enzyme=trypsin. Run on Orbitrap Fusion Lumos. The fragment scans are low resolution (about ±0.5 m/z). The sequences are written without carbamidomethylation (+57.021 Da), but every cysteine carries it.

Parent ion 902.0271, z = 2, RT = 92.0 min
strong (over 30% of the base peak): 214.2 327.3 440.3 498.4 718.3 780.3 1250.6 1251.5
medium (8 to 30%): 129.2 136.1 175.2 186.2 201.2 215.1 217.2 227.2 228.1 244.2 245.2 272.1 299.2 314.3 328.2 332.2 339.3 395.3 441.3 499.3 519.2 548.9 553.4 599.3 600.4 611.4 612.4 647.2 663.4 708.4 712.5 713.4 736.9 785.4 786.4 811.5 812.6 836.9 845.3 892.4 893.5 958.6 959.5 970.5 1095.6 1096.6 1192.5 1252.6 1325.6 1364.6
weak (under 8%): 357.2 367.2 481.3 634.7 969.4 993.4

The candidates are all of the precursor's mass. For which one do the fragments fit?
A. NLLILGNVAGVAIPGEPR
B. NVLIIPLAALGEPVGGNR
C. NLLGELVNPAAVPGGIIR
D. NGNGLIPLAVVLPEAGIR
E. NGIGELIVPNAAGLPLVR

B, NVLIIPLAALGEPVGGNR.

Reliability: 99%
Ion assignments: y1 (175.2), a2 (186.2), b2 (214.2), y2-17 (272.1), a3 (299.2), b3 (327.3), b4 (440.3), b5 (553.4), y6 (599.3), y6 iso1 (600.4), y8 (785.4), y17^2 (845.3), y10 (969.4), y13 (1250.6)